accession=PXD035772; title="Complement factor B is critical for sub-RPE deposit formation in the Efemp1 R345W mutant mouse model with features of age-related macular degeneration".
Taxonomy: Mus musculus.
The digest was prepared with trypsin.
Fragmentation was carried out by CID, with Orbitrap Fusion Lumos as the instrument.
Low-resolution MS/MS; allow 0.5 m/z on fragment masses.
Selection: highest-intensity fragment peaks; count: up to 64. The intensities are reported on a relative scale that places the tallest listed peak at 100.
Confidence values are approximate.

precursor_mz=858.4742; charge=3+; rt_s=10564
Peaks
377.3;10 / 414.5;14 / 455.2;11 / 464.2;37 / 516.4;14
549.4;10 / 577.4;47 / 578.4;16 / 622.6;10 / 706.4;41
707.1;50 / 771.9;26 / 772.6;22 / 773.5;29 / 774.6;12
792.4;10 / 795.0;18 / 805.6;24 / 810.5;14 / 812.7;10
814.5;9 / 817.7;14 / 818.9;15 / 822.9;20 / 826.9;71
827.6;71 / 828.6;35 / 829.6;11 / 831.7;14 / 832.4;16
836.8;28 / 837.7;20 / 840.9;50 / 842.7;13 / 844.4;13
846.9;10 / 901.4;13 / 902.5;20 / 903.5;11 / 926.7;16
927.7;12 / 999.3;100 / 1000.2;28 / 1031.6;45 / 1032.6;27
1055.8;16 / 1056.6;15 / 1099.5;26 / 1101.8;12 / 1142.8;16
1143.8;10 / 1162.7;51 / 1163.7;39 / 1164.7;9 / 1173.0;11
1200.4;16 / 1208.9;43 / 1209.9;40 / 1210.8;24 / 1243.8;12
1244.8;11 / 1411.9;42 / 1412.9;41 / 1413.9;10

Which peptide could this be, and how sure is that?
(tmt)-FSLPVEEMPATSEVPK(tmt)PTR (confidence 99%)

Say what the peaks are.
377.3 (b1+); 414.5 (y5++); 464.2 (b2+ or y6++); 549.4 (a3+); 577.4 (b3+); 578.4 (b3+ isotope); 622.6 (y9++); 706.4 (y11++); 771.9 (y12++); 773.5 (b5+); 774.6 (b5+ isotope); 810.5 (y5-NH3+); 827.6 (y5+); 828.6 (y5+ isotope); 836.8 (y13++); 902.5 (b6+); 903.5 (b6+ isotope); 926.7 (y6+); 999.3 (y16++); 1031.6 (b7+); 1032.6 (b7+ isotope); 1055.8 (y7+ or y17++); 1099.5 (y18++); 1142.8 (y8+); 1143.8 (y8+ isotope); 1162.7 (b8+); 1163.7 (b8+ isotope); 1200.4 (b18++); 1243.8 (y9+); 1244.8 (y9+ isotope); 1411.9 (y11+); 1412.9 (y11+ isotope)

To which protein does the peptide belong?
Nesprin-2 (Syne2, Q6ZWQ0), residues 2363 to 2381.